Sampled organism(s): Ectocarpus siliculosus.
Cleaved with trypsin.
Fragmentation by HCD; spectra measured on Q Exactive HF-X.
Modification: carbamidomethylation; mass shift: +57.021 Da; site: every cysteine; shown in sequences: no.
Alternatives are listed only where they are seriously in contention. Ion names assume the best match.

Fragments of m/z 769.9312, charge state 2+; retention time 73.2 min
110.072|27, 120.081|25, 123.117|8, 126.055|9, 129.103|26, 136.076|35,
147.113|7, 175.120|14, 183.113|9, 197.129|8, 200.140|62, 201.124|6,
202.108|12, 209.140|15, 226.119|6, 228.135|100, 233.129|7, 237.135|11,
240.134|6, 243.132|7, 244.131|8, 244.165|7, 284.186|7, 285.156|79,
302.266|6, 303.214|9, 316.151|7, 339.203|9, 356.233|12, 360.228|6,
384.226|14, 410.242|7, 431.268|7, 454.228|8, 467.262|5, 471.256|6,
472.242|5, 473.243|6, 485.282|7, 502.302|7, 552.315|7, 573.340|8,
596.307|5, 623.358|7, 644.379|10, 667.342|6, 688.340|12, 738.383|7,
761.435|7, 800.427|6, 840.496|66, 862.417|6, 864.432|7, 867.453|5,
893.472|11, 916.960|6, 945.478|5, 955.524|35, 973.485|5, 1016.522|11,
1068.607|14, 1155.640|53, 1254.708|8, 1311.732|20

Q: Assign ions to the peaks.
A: 228.135 = b2+, 285.156 = b3+, 840.496 = y10+, 200.140 = a2+, 1155.640 = y13+, 955.524 = y11+, 129.103 = y1-H2O+, 1311.732 = y15+, 384.226 = b4+, 1068.607 = y12+, 356.233 = a4+, 644.379 = y8+, 339.203 = int(PVAA), 454.228 = b5-NH3+, 1254.708 = y14+, 197.129 = int(PV), 244.131 = int(GVS), 573.340 = y7+, 147.113 = y1+, 502.302 = y6+, 410.242 = int(PVAAA), 316.151 = int(SLD), 226.119 = int(GVS-H2O), 360.228 = y4+, 201.124 = y2-NH3+, 471.256 = b5+

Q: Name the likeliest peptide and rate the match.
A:
1) NLGVSLDPVAAAAAAAK - 0.99

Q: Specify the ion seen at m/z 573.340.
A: The m/z 573.340 peak is y7+, meaning the last 7 residues (AAAAAAK), charge 1+.